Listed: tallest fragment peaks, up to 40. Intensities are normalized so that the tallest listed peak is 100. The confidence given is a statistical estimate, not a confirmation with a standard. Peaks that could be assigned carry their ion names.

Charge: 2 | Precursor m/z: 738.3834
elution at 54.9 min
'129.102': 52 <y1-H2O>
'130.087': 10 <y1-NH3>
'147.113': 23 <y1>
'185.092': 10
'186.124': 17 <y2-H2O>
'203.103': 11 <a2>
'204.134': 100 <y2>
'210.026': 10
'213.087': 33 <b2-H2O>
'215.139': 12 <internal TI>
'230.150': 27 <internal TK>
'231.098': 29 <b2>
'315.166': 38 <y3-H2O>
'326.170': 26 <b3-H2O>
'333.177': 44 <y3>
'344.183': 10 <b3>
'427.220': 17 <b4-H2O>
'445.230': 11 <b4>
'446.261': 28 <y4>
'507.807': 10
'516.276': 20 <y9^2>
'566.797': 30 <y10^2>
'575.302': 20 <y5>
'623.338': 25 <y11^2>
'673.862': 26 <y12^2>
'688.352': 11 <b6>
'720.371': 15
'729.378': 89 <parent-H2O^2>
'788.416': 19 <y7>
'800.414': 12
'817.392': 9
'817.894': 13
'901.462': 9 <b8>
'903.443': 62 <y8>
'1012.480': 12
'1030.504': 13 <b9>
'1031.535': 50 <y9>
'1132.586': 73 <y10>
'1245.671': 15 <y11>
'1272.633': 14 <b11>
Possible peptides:
- ETITKDNVEIEGK: 99%
Modifications: none
Cleavages seen: 11 of 12

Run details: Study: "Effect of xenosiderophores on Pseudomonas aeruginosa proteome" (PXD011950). Taxon: Pseudomonas aeruginosa PAO1. Conditions of this sample: strain: PAO1; material: cell lysate; medium: iron-starvation medium. Protein cleavage by trypsin. Spectra were acquired on Q Exactive.